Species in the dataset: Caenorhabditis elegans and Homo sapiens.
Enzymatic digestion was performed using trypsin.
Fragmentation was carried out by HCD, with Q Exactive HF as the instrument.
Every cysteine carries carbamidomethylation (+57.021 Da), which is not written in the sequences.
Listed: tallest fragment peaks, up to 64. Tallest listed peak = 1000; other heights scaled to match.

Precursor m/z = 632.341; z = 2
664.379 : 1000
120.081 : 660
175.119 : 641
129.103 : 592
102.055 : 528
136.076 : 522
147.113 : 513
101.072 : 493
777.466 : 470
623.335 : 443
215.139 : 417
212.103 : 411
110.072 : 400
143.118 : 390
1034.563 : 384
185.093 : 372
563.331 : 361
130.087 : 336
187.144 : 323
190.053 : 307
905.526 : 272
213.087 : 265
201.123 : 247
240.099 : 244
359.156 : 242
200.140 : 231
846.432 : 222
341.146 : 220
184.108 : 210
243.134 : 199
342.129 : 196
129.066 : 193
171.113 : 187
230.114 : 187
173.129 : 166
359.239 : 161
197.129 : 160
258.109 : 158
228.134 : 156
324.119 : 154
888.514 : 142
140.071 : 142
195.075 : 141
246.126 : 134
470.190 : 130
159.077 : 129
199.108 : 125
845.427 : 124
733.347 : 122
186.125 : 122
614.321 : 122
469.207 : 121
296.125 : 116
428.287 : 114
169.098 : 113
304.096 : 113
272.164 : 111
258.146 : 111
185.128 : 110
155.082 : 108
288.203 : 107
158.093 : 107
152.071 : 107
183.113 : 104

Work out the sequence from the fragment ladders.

The 2+ precursor at m/z 632.341 corresponds to a neutral mass of 1262.667 Da.

y series (read from the C-terminus; start 19.018, water plus a proton):
y1 175.119: +156.101 = R
y2 288.203: +113.084 = L/I
y3 359.239: +71.036 = A
y5 563.331: +204.092 = a gap that fits F + G (order open)
y6 664.379: +101.048 = T
y7 777.466: +113.087 = L/I
y8 905.526: +128.060 = Q
y9 1034.563: +129.037 = E
Last y ion to MH+: 229.11 = a gap that fits Q + T (order open)

For the b series, read from the N-terminus and start from a proton (1.007):
b2 230.114: +229.107 = a gap that fits Q + T (order open)
b3 359.156: +129.042 = E

These steps get as far as <gap 229.107>EQLT<gap 204.092>ALR, leaving the gaps open. Each L may be isoleucine.

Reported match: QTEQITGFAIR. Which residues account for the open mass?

- QT: calculated 229.106, observed 229.107
- GF: calculated 204.090, observed 204.092
The peptide's calculated mass is 1262.662 Da.

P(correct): 99%
Assignments: a1 at 101.072 | imm E at 102.055 | imm F at 120.081 | y1-NH3 at 158.093 | int. TG at 159.077 | y1 at 175.119 | int. AI at 185.128 | int. IT-CO at 187.144 | int. IT-H2O at 197.129 | b2-H2O at 212.103 | b2-NH3 at 213.087 | int. IT at 215.139 | b2 at 230.114 | int. EQ-H2O at 240.099 | int. EQ at 258.109 | y2 at 288.203 | b3-H2O at 341.146 | b3-NH3 at 342.129 | b3 at 359.156 | y3 at 359.239 | b4-H2O at 469.207 | b4-NH3 at 470.190 | y5 at 563.331 | p-H2O 2+ at 623.335 | y6 at 664.379 | y7 at 777.466 | y8 at 905.526 | y9 at 1034.563